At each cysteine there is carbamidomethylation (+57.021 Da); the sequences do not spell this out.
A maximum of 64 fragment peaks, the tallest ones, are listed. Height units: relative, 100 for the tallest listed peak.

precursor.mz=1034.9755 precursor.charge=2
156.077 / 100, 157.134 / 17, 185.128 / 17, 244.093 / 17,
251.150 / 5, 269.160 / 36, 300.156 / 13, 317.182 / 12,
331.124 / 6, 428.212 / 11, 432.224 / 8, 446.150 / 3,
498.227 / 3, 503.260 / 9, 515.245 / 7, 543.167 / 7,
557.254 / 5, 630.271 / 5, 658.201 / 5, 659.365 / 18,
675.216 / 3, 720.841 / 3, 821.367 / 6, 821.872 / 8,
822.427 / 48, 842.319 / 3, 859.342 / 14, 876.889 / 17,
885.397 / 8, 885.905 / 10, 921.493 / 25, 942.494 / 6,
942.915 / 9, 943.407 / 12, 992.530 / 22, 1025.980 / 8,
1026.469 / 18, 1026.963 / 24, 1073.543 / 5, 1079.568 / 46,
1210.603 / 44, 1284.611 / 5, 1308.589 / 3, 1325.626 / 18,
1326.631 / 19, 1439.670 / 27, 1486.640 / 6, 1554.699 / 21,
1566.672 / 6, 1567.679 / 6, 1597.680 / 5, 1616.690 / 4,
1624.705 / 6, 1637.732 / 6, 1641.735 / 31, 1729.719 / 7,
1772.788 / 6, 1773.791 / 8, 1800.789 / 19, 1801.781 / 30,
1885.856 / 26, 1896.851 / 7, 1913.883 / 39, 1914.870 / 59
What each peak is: 156.077 y1; 157.134 a2; 185.128 b2; 244.093 internal-DQ; 251.150 y2-H2O; 269.160 y2; 300.156 b3; 331.124 internal-DQS; 428.212 b4; 432.224 y3; 446.150 internal-DQSD; 503.260 y4; 515.245 b5; 630.271 b6; 659.365 y5; 821.367 y14(2+); 821.872 y14(2+) iso1; 822.427 y6; 842.319 b8-NH3; 859.342 b8; 876.889 y15-NH3(2+); 885.397 y15(2+); 885.905 y15(2+) iso1; 921.493 y7; 942.915 y16(2+); 992.530 y8; 1025.980 p-H2O(2+); 1026.469 p-NH3(2+); 1026.963 p-NH3(2+) iso1; 1079.568 y9; 1210.603 y10; 1308.589 y11-NH3; 1325.626 y11; 1326.631 y11 iso1; 1439.670 y12; 1554.699 y13; 1566.672 b14; 1567.679 b14 iso1; 1624.705 y14-NH3; 1637.732 b15; 1641.735 y14; 1772.788 a16; 1773.791 a16 iso1; 1800.789 b16; 1801.781 b16 iso1; 1896.851 b17-NH3; 1913.883 b17
Proposed peptide: ALDQSDNDMSAVYRAYIH
Posterior probability: 99%
Theoretical neutral mass: 2067.9320 Da
Bond coverage: 16 of 17
Protein: Cytokine-like nuclear factor N-PAC (GLYR1, Q49A26)
Protein's organism: Homo sapiens

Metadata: The sample originates from Homo sapiens. Experimental condition: strain: U2OS; treatment: hydroxyurea; time: 24 h; extract: His10-SUMO-2 conjugate purification (denaturing). Fragmentation | HCD.